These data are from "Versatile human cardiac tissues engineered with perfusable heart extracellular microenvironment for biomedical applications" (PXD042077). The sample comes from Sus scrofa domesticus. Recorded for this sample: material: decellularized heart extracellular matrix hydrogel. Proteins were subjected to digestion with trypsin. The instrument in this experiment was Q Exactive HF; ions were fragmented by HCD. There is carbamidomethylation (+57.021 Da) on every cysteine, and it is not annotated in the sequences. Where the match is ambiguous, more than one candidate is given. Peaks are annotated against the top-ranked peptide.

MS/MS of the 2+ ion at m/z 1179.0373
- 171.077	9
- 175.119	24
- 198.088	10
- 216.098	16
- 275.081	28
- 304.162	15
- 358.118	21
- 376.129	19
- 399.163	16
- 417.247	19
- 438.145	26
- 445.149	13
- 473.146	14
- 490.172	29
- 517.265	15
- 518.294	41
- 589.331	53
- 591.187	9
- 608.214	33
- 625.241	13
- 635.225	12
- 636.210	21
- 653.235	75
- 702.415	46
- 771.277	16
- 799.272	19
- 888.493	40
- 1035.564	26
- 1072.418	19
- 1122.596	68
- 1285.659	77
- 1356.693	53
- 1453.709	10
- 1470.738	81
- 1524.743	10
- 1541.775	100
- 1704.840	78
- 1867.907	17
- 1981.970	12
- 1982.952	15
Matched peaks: no assignments
Likeliest peptide: none found
Measured neutral mass: 2356.060 Da